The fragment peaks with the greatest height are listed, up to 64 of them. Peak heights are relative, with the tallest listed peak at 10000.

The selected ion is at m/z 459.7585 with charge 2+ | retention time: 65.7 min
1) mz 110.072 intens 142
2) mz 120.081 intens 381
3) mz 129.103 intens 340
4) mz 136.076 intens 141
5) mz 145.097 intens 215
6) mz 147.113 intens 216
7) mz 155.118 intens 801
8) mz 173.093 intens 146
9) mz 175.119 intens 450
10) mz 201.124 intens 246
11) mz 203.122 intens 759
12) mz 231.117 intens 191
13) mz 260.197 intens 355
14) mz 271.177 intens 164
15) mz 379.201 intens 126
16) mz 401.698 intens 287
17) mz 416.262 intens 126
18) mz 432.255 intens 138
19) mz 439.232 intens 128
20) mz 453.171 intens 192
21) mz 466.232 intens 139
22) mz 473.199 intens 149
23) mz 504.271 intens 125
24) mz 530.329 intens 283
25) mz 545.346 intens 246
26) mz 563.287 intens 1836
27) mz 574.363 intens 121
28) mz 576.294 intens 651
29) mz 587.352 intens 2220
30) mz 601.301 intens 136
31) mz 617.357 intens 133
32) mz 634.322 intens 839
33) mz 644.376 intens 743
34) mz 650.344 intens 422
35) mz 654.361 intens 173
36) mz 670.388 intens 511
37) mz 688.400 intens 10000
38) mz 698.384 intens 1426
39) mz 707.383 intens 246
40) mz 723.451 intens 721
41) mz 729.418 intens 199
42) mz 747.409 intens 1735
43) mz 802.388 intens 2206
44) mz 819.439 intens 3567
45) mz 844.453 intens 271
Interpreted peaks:
- y1, 175.119
- a2, 203.122
- b2, 231.117
- y2-NH3, 271.177
- y4, 530.329
- y5, 587.352
- y6-H2O, 670.388
- y6, 688.400
- y7, 819.439
Peptide call: VMTGELLR
Conf.: 99%
Next best: none in contention
Modifications: none | Molecular formula: C39H71N11O12S | Protein match: Eukaryotic translation initiation factor 3 subunit B (BN1205_053270, B9PYW7) | Residues: 302-309 | Taxon: Toxoplasma gondii | Order taken from the database: E5-L7

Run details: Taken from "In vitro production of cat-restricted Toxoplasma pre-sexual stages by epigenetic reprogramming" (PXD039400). Species in the dataset: Homo sapiens and Toxoplasma gondii RH. The sample: strain: RH AP2XII-1 mAID / AP2XI-2 mAID; material: infected human foreskin fibroblast cells; genotype: AP2XII-1 and AP2XI-2 conditional double knockdown (auxin-inducible degron); treatment: indole-3-acetic acid (AP2 depletion); time: 48 h; medium: DMEM with 10% fetal bovine serum. The protein sample was treated with trypsin for digestion. MS instrument: Q Exactive HF.